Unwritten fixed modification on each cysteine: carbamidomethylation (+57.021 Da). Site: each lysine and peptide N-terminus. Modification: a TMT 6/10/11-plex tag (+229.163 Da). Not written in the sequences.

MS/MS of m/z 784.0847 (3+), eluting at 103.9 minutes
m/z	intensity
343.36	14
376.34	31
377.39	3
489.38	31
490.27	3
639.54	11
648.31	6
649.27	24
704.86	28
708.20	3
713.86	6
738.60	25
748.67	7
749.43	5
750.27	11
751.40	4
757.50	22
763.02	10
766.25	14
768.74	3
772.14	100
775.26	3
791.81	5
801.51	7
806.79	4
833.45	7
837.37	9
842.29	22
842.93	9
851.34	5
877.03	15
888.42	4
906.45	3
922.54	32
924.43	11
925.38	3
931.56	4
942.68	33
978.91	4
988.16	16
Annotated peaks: 376.34 y(1) +K, 489.38 y(2) +L, 649.27 y(3) +C, 750.27 y(4) +T, 837.37 y(5) +S, 924.43 y(6) +S, 806.79 y(12)++, 343.36 b(1) +L, 738.60 b(5), 648.31 b(10)++, 713.86 b(11)++ +M, 757.50 b(12)++ +S, 851.34 b(14)++ +ST, 931.56 b(15)++ +C, 988.16 b(16)++ +L, 906.45 y(6)-H2O, 639.54 b(10)-H2O++, 704.86 b(11)-H2O++, 922.54 b(15)-H2O++, 978.91 b(16)-H2O++, 377.39 y(1) M+1, 490.27 y(2) M+1, 751.40 y(4) M+1, 925.38 y(6) M+1
Plausible peptides:
1. LPQGLPTEETMSSTCLK, almost certain
Mods: only the fixed ones; Bonds covered: 9 of 16; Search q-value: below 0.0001

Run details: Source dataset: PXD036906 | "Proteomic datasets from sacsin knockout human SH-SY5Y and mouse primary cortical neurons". The material is from Mus musculus. The proteins were cleaved with trypsin. Fragmented using CID. Fragments were measured at unit resolution, so match them within 0.5 m/z.